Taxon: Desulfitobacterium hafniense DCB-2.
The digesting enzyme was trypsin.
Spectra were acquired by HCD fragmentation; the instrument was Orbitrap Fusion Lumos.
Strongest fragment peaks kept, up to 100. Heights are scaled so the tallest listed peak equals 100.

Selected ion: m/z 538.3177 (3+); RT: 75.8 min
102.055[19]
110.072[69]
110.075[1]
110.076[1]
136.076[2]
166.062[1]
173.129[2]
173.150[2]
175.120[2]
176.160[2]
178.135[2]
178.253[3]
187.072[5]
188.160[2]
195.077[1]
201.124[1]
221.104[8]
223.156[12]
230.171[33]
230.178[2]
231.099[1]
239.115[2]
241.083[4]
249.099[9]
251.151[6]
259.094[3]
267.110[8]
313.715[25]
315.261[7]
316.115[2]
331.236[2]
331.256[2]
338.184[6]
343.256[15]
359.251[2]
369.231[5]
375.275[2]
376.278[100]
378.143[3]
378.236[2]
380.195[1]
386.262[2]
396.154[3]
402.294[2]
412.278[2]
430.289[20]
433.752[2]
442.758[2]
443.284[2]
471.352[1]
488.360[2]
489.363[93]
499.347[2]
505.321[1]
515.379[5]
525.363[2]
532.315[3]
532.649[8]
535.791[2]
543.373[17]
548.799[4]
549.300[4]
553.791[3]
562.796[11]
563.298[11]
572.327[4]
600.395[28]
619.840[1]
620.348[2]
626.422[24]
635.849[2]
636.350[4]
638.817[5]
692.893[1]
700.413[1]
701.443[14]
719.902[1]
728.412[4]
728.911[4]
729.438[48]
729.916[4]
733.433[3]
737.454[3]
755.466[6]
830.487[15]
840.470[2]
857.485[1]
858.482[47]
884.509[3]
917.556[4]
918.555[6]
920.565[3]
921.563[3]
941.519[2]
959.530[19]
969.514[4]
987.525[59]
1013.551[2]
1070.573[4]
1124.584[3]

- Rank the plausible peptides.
    (+229.16)-LSLGEEEHIK(+229.16) (0.99)

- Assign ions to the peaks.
  376.278 y1 | 489.363 y2 | 626.422 y3 | 313.715 y3^2 | 755.466 y4 | 378.236 y4^2 | 884.509 y5 | 442.758 y5^2 | 1013.551 y6 | 1070.573 y7 | 535.791 y7^2 | 635.849 y9^2 | 343.256 b1 | 430.289 b2 | 543.373 b3 | 600.395 b4 | 729.438 b5 | 858.482 b6 | 987.525 b7 | 1124.584 b8 | 562.796 b8^2 | 359.251 y1-17 | 471.352 y2-18 | 737.454 y4-18 | 369.231 y4-18^2 | 433.752 y5-18^2 | 412.278 b2-18 | 525.363 b3-18 | 840.470 b6-18 | 969.514 b7-18 | 553.791 b8-18^2 | 315.261 a1 | 402.294 a2 | 515.379 a3 | 701.443 a5 | 830.487 a6 | 959.530 a7 | 532.315 prec-18^3 | 173.129 int(SL-28) | 187.072 int(GE) | 201.124 int(SL) | 223.156 int(HI-28) | 231.099 int(EE-28) | 239.115 int(EH-28) | 241.083 int(EE-18) | 249.099 int(EH-18) | 251.151 int(HI) | 259.094 int(EE) | 267.110 int(EH) | 316.115 int(GEE) | 378.143 int(EEH-18) | 380.195 int(EHI) | 396.154 int(EEH) | 102.055 Imm-E | 110.072 Imm-H | 230.171 cleaved tag | 563.298 b8^2 M+1

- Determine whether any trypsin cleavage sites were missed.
  The peptide contains none.